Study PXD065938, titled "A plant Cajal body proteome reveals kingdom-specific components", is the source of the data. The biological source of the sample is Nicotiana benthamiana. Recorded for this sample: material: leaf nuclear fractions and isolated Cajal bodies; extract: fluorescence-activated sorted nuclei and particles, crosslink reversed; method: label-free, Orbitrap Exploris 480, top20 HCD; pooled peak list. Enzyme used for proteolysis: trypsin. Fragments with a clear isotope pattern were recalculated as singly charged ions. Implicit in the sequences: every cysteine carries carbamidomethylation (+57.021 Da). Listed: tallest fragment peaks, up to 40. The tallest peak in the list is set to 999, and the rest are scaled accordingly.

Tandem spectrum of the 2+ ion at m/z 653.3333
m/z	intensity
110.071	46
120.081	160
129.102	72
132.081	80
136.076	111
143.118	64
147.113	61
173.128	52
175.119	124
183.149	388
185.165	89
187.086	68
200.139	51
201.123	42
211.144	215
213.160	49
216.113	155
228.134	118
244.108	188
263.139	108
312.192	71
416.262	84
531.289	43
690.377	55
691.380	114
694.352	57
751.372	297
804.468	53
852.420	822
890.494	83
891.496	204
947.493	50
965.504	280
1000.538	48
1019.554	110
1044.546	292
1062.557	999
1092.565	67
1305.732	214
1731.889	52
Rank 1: GWPLTGYDQLR (prob. 0.99)
Modified residues: none; Theoretical neutral mass: 1304.6513 Da; Precursor mass error: +0.5 ppm; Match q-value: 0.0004; Observed mass: 1304.652 Da; Order not fixed by the main ion series: G1-W2, Q9-L10
Fragment matches: 136.076 is imm Y, 175.119 is y1, 183.149 is int. PL-CO, 211.144 is int. PL, 216.113 is a2, 244.108 is b2, 312.192 is int. PLT, 416.262 is y3, 531.289 is y4, 694.352 is y5, 751.372 is y6, 852.420 is y7, 947.493 is y8-H2O, 965.504 is y8, 1044.546 is y9-H2O, 1062.557 is y9